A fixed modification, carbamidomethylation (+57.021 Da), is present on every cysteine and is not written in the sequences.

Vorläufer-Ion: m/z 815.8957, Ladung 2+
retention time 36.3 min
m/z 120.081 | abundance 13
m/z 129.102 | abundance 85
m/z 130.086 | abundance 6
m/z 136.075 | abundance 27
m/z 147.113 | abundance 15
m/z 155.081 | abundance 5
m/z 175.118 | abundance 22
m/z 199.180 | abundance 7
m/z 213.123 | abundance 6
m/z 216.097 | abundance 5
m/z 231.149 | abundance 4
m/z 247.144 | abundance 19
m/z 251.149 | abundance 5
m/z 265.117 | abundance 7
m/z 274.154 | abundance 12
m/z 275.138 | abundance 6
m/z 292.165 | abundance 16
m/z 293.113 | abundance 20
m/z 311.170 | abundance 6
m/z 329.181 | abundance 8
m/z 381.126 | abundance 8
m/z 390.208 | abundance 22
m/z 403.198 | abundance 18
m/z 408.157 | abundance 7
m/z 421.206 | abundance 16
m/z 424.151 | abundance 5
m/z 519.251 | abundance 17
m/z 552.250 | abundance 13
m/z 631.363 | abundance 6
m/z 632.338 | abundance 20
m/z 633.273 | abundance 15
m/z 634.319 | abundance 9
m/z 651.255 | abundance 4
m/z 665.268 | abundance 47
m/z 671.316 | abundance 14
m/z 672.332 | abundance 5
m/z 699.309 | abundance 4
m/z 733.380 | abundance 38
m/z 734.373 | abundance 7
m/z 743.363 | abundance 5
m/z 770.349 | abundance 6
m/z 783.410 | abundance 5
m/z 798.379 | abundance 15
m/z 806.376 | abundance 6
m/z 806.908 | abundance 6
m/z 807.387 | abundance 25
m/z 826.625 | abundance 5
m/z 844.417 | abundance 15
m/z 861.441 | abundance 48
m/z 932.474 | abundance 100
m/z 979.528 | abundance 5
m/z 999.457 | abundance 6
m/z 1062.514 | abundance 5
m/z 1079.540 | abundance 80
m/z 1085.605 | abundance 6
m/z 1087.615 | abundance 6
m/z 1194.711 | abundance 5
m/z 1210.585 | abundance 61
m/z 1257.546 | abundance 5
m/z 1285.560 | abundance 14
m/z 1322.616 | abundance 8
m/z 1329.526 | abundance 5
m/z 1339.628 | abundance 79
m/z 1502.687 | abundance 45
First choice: KYEMFAQTLQ[+0.9840]QSR - probable, 95%
Precursor mass error: -3.2 ppm | Matched intensity: 68% | From protein: Transitional endoplasmic reticulum ATPase (VCP, P55072) | Residues whose order the peaks leave open: Q11-S12
Fragment assignments:
m/z 120.081 | abundance 13 | ion F immonium
m/z 129.102 | abundance 85 | ion ?
m/z 130.086 | abundance 6 | ion ?
m/z 136.075 | abundance 27 | ion Y immonium
m/z 147.113 | abundance 15 | ion ?
m/z 155.081 | abundance 5 | ion ?
m/z 175.118 | abundance 22 | ion y1
m/z 199.180 | abundance 7 | ion ?
m/z 213.123 | abundance 6 | ion ?
m/z 216.097 | abundance 5 | ion internal-QS
m/z 231.149 | abundance 4 | ion ?
m/z 247.144 | abundance 19 | ion ?
m/z 251.149 | abundance 5 | ion ?
m/z 265.117 | abundance 7 | ion internal-YE-CO
m/z 274.154 | abundance 12 | ion b2-H2O
m/z 275.138 | abundance 6 | ion b2-NH3
m/z 292.165 | abundance 16 | ion b2
m/z 293.113 | abundance 20 | ion internal-YE
m/z 311.170 | abundance 6 | ion ?
m/z 329.181 | abundance 8 | ion ?
m/z 381.126 | abundance 8 | ion ?
m/z 390.208 | abundance 22 | ion y3
m/z 403.198 | abundance 18 | ion b3-H2O
m/z 408.157 | abundance 7 | ion internal-EMF
m/z 421.206 | abundance 16 | ion b3
m/z 424.151 | abundance 5 | ion internal-YEM
m/z 519.251 | abundance 17 | ion y4
m/z 552.250 | abundance 13 | ion b4
m/z 631.363 | abundance 6 | ion ?
m/z 632.338 | abundance 20 | ion y5
m/z 633.273 | abundance 15 | ion ?
m/z 634.319 | abundance 9 | ion ?
m/z 651.255 | abundance 4 | ion ?
m/z 665.268 | abundance 47 | ion ?
m/z 671.316 | abundance 14 | ion a5
m/z 672.332 | abundance 5 | ion ?
m/z 699.309 | abundance 4 | ion b5
m/z 733.380 | abundance 38 | ion y6
m/z 734.373 | abundance 7 | ion ?
m/z 743.363 | abundance 5 | ion ?
m/z 770.349 | abundance 6 | ion b6
m/z 783.410 | abundance 5 | ion ?
m/z 798.379 | abundance 15 | ion ?
m/z 806.376 | abundance 6 | ion ?
m/z 806.908 | abundance 6 | ion ?
m/z 807.387 | abundance 25 | ion prec-NH3++
m/z 826.625 | abundance 5 | ion ?
m/z 844.417 | abundance 15 | ion y7-NH3
m/z 861.441 | abundance 48 | ion y7
m/z 932.474 | abundance 100 | ion y8
m/z 979.528 | abundance 5 | ion ?
m/z 999.457 | abundance 6 | ion b8
m/z 1062.514 | abundance 5 | ion y9-NH3
m/z 1079.540 | abundance 80 | ion y9
m/z 1085.605 | abundance 6 | ion ?
m/z 1087.615 | abundance 6 | ion ?
m/z 1194.711 | abundance 5 | ion ?
m/z 1210.585 | abundance 61 | ion y10
m/z 1257.546 | abundance 5 | ion ?
m/z 1285.560 | abundance 14 | ion ?
m/z 1322.616 | abundance 8 | ion ?
m/z 1329.526 | abundance 5 | ion ?
m/z 1339.628 | abundance 79 | ion y11
m/z 1502.687 | abundance 45 | ion y12

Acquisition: Derived from Homo sapiens. Conditions of this sample: run type: fraction series; strain: HEK293; material: cells; dose: 1 mg peptide; fraction: 06. Proteolysis was carried out with trypsin. Fragmented by HCD.